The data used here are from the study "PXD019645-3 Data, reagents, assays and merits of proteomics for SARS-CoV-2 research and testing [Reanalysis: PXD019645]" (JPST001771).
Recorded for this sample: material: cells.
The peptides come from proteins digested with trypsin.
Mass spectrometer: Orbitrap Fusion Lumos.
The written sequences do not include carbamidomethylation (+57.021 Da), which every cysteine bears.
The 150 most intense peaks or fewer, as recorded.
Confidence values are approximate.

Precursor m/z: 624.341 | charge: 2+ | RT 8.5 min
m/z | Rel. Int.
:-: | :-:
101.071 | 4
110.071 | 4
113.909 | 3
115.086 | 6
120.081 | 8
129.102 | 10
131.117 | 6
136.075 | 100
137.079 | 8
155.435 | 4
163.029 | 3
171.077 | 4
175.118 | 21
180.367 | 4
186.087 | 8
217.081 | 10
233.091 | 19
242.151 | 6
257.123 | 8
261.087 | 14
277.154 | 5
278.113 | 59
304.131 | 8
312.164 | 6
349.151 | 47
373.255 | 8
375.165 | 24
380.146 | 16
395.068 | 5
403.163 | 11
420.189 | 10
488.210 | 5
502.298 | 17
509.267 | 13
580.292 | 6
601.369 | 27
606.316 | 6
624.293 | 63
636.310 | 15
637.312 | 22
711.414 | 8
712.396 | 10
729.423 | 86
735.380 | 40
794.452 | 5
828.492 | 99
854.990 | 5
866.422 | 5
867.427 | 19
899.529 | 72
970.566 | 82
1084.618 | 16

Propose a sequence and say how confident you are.
YNAAVQVEVVR - 0.99

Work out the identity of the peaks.
101.071 imm(Q), 136.075 imm(Y), 137.079 imm(Y)+i, 175.118 y1, 186.087 int NA, 242.151 int AAV, 257.123 int NAA, 261.087 b2-NH3, 278.113 b2, 349.151 b3, 373.255 y3, 403.163 b4-NH3, 420.189 b4, 502.298 y4, 601.369 y5, 711.414 y6-H2O, 712.396 y6-NH3, 729.423 y6, 828.492 y7, 899.529 y8, 970.566 y9, 1084.618 y10